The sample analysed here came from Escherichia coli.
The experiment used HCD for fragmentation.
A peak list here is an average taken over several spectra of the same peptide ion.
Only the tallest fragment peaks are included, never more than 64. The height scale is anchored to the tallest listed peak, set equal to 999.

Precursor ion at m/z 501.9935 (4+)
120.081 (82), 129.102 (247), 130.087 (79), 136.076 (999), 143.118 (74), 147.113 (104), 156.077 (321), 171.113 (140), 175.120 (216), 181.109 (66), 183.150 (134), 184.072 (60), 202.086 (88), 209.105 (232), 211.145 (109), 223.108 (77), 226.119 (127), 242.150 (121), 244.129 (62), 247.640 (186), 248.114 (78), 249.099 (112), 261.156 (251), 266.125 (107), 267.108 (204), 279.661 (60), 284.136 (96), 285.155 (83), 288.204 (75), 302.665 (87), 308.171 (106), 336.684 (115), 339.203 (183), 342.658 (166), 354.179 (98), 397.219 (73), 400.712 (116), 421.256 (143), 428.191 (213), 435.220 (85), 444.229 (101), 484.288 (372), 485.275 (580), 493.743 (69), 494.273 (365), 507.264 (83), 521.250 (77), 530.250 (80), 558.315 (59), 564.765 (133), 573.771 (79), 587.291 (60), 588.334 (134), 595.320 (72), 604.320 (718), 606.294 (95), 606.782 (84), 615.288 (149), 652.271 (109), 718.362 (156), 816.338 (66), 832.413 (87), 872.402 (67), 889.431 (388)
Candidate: HAVIHNQSN[Deamidated]GSTYTPLQH - near certain, 99%
Chemical formula: C86H129N27O29 | Protein: 2-oxoglutarate dehydrogenase E1 component (sucA, P0AFG3) | Residues: 627-644 | Residues the ladder does not order: H1-A2, N9-G10, T12-Y13
Marked peaks: {"136.076": "Imm-Y", "156.077": "y1", "181.109": "a2", "209.105": "b2", "247.640": "y4^2+", "266.125": "y2-H2O", "267.108": "y2-NH3", "279.661": "b5^2+", "284.136": "y2", "308.171": "b3", "336.684": "b6^2+", "339.203": "int(PLQ)", "397.219": "y3", "400.712": "b7^2+", "421.256": "b4", "435.220": "b8-H2O^2+", "444.229": "b8^2+", "494.273": "y4", "521.250": "b10-H2O^2+", "530.250": "b10^2+", "558.315": "b5", "564.765": "b11-H2O^2+", "573.771": "b11^2+", "595.320": "y5", "615.288": "b12-H2O^2+"}